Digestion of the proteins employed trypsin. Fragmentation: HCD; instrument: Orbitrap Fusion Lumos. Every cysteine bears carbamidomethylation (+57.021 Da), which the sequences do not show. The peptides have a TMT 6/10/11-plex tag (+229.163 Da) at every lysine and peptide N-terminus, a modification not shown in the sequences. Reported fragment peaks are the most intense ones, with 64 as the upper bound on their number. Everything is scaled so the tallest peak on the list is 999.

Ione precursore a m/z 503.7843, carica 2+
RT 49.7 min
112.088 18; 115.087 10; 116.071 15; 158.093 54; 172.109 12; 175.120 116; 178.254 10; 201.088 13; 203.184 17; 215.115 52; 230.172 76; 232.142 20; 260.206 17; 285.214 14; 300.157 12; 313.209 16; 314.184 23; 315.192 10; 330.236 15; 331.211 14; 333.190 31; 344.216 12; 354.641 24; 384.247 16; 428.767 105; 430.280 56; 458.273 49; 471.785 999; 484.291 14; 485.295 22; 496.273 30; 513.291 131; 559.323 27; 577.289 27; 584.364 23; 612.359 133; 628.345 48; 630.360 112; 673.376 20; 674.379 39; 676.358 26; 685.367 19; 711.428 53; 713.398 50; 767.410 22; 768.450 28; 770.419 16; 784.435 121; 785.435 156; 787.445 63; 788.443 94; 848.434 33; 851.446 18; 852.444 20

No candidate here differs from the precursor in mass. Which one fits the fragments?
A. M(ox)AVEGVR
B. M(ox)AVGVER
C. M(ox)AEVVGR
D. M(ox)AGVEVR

C
Tally of matched b and y ions: 5 for A, 3 for B, 8 for C and 3 for D.

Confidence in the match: 99%
Peaks accounted for: 175.120 [y1 +R], 232.142 [y2 +G], 331.211 [y3 +V], 430.280 [y4 +V], 559.323 [y5 +E], 630.360 [y6 +A], 577.289 [b3 +M(ox)AE], 676.358 [b4 +V], 158.093 [y1-NH3], 215.115 [y2-NH3], 314.184 [y3-NH3], 384.247 [b2-CH4SO], 513.291 [b3-CH4SO], 612.359 [b4-CH4SO], 711.428 [b5-CH4SO], 768.450 [b6-CH4SO], 471.785 [p-CH4SO²⁺], 112.088 [immonium R-NH3], 230.172 [intact tag]